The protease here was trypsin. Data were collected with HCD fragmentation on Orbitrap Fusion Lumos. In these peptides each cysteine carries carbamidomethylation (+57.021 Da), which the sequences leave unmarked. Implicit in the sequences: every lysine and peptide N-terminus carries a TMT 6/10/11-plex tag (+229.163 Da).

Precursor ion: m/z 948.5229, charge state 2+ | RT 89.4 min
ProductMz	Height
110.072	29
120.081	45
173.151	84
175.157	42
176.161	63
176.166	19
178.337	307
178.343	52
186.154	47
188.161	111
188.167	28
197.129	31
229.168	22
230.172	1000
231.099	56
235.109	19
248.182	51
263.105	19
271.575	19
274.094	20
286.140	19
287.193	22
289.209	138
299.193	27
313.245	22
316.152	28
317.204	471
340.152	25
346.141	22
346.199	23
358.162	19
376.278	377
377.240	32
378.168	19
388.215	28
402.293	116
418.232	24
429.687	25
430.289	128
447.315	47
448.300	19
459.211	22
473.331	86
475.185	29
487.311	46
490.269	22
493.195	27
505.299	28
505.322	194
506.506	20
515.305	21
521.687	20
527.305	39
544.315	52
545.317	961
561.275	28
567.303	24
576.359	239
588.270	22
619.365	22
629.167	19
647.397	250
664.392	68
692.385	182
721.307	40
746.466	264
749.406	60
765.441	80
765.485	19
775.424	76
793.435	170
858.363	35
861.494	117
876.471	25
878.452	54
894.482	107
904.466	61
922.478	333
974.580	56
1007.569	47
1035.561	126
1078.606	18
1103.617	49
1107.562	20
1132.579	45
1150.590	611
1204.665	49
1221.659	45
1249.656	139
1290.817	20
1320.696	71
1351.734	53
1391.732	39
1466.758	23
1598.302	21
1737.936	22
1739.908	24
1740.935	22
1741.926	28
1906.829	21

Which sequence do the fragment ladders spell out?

Precursor neutral mass is 1895.031 Da (m/z 948.5229, charge state 2+).

y series, read from the C-terminus, starting from water plus a proton (19.018):
y1 376.278: +357.260 = K(+229.16)
y2 505.322: +129.044 = E
y3 576.359: +71.037 = A
y4 647.397: +71.038 = A
y5 746.466: +99.069 = V
y6 861.494: +115.028 = D
y7 974.580: +113.086 = L/I
y8 1103.617: +129.037 = E
y9 1204.665: +101.048 = T
y10 1351.734: +147.069 = F
y11 1466.758: +115.024 = D
The gap from the last y ion to the whole peptide (MH+) is 429.28, which corresponds to a gap that may be L/I + S, or T + V, after taking off the terminal +229.16 (this step gives no order)

With a proton (1.007) as the starting point, the b ladder from the N-terminus reads:
b1 317.204: +316.197 = S with the terminal +229.16
b2 430.289: +113.085 = L/I
b3 545.317: +115.028 = D
b4 692.385: +147.068 = F
b5 793.435: +101.050 = T
b6 922.478: +129.043 = E
b7 1035.561: +113.083 = L/I
b8 1150.590: +115.029 = D
b9 1249.656: +99.066 = V
b10 1320.696: +71.040 = A
b11 1391.732: +71.036 = A
From: last b ion; to: whole peptide (MH+ - H2O); difference: 486.30 = a gap that may be E + K(+229.16) (this step gives no order)

The matching sequence is SLDFTELDVAAEK, which has a calculated mass of 1895.029 Da. Caveat: nothing in these steps tells L from I.

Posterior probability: 0.99
Ions assigned:
120.081  immonium F
230.172  cleaved tag
231.099  int(TE)
235.109  int(DF-CO)
263.105  int(DF)
286.140  int(DVA)
289.209  a1+
317.204  b1+
340.152  int(ELD-H2O)
358.162  int(ELD)
376.278  y1+
378.168  int(FTE)
402.293  a2+
430.289  b2+
459.211  int(TELD)
487.311  y2-H2O+
493.195  int(DFTE)
505.322  y2+
527.305  b3-H2O+
545.317  b3+
576.359  y3+
647.397  y4+
664.392  a4+
692.385  b4+
746.466  y5+
765.441  a5+
775.424  b5-H2O+
793.435  b5+
861.494  y6+
894.482  a6+
904.466  b6-H2O+
922.478  b6+
974.580  y7+
1007.569  a7+
1035.561  b7+
1103.617  y8+
1132.579  b8-H2O+
1150.590  b8+
1204.665  y9+
1221.659  a9+
1249.656  b9+
1320.696  b10+
1351.734  y10+
1391.732  b11+
1466.758  y11+